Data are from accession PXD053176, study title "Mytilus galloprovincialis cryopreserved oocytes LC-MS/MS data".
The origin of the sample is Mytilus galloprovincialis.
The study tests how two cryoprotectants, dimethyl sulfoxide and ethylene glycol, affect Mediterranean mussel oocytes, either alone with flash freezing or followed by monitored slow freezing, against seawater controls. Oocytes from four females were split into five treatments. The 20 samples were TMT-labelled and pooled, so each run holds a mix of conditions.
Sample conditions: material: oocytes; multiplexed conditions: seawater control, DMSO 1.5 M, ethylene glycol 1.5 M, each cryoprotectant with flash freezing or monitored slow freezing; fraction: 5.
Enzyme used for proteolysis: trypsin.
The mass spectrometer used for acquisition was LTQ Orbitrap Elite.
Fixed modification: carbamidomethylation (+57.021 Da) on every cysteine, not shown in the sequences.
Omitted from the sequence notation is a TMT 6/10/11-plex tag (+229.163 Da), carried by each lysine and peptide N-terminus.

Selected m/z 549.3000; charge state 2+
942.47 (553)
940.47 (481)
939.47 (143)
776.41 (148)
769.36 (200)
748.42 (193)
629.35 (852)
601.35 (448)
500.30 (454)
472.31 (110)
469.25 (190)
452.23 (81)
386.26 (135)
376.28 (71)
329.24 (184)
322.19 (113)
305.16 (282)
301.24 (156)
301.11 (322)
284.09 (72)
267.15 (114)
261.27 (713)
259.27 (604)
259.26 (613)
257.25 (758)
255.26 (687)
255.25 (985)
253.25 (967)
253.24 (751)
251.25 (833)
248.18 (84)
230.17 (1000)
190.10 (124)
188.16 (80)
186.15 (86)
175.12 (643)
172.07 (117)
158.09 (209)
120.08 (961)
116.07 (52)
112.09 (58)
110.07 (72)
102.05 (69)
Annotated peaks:
intact tag	230.17
immonium F	120.08
b4	629.35
y1	175.12
b3	500.30
a4	601.35
int(GNE)	301.11
y2-NH3	305.16
y1-NH3	158.09
y6	769.36
a5	748.42
y3	469.25
b1	329.24
a1	301.24
b5	776.41
b2	386.26
y2	322.19
a3	472.31
y3-NH3	452.23
immonium E	102.05
immonium R-NH3	112.09
Top candidate: VGNEFFR (near certain)
Modifications: only the fixed ones; Formula: C48[13C]4H77N12[15N]O13; Explained intensity: 43%; Bond coverage: 6 of 6; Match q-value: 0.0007; Organism: Mytilus galloprovincialis; Precursor neutral mass: 1096.585 Da; Order not fixed by the main ion series: none